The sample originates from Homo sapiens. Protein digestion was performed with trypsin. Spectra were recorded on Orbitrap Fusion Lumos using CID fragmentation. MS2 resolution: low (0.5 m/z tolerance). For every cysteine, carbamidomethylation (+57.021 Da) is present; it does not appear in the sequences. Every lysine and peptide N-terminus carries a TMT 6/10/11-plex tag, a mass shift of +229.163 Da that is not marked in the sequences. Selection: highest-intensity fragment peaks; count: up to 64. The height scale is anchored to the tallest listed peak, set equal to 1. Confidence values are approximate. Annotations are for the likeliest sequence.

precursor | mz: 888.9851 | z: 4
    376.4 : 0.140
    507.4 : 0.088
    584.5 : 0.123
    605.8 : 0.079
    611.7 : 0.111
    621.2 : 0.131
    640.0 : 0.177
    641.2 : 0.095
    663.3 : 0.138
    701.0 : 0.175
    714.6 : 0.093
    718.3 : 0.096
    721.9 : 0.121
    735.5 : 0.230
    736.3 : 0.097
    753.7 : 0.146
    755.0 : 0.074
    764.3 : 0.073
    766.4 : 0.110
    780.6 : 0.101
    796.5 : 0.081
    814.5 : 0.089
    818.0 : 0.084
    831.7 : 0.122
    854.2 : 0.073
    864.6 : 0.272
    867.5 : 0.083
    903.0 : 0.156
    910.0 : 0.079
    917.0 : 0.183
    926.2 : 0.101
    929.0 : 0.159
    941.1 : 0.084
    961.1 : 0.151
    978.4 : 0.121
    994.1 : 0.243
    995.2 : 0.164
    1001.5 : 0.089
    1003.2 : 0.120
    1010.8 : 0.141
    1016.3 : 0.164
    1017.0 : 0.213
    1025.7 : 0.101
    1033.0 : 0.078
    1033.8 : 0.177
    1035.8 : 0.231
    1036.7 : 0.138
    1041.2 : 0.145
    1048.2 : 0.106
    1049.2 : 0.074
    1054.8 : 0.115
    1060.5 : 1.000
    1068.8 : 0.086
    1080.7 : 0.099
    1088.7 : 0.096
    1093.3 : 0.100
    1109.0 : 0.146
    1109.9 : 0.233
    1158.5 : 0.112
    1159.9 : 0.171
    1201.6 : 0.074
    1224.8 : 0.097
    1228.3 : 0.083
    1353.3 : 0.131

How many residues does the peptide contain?
The peptide is 25 residues long.

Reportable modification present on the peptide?
No, there is none to report.

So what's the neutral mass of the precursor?
Computed: 3551.911 Da. Method: (m/z − 1.00728) × 4.

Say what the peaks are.
y1 at 376.4, y2 at 507.4, b4 at 584.5, y4 at 735.5, b14^2 at 978.4, b8-NH3 at 1033.8, b15^2 at 1035.8, y7-H2O at 1088.7, b17^2 at 1159.9, b20^2 at 1353.3

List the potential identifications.
1. LGLAPQIQDLYGKVDFTEEEINNMK - 99%

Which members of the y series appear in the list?
y1, y2 and y4.

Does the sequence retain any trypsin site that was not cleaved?
1, after K13.